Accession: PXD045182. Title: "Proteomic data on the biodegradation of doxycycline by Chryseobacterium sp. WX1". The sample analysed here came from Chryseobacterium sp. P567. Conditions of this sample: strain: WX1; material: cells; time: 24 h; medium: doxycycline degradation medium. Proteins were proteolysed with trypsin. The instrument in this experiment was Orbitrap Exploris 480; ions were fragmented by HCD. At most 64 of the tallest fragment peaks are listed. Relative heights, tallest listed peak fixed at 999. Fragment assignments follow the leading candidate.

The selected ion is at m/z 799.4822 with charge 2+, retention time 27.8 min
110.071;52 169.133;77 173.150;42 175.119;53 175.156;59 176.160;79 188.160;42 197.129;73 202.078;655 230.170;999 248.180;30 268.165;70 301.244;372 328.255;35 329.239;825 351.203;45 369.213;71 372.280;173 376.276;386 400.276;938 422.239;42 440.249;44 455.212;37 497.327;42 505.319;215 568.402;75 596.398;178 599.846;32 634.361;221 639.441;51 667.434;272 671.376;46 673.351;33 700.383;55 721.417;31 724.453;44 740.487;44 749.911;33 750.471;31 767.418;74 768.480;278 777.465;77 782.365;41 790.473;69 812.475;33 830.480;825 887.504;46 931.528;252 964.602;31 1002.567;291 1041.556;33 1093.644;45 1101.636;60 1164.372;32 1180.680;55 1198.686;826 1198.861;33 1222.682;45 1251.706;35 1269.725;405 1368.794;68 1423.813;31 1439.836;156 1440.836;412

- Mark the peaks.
  y_1: 376.276
y_2: 505.319
y_3: 634.361
y_5: 830.480
y_6: 931.528
y_7: 1002.567
y_8: 1101.636
y_9: 1198.686
y_9^2+: 599.846
y_10: 1269.725
b_1: 329.239
b_2: 400.276
b_3: 497.327
b_4: 596.398
b_5: 667.434
b_6: 768.480
b_8: 964.602
b_9: 1093.644
b_10: 1222.682
y_5-H2O: 812.475
y_9-H2O: 1180.680
y_10-H2O: 1251.706
b_6-H2O: 750.471
a_1: 301.244
a_2: 372.280
a_4: 568.402
a_5: 639.441
a_6: 740.487
p-H2O^2+: 790.473
int PV-CO: 169.133
int PV: 197.129
int APV: 268.165
int PVAT: 369.213
int PVEE: 455.212
cleaved tag: 230.170

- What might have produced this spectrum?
  [TMT6plex]-VAPVATPVEEK[TMT6plex] 0.99

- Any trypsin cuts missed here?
  None present.

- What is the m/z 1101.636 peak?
  m/z 1101.636 is labelled y_8, which refers to the last 8 residues (VATPVEEK), charge 1+.

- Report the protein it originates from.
  Translation initiation factor IF-2 (infB, A0A411DR33, Chryseobacterium indologenes), residues 120 to 130.

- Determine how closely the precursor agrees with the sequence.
  With a calculated m/z of 799.4819, the error comes to +0.4 ppm.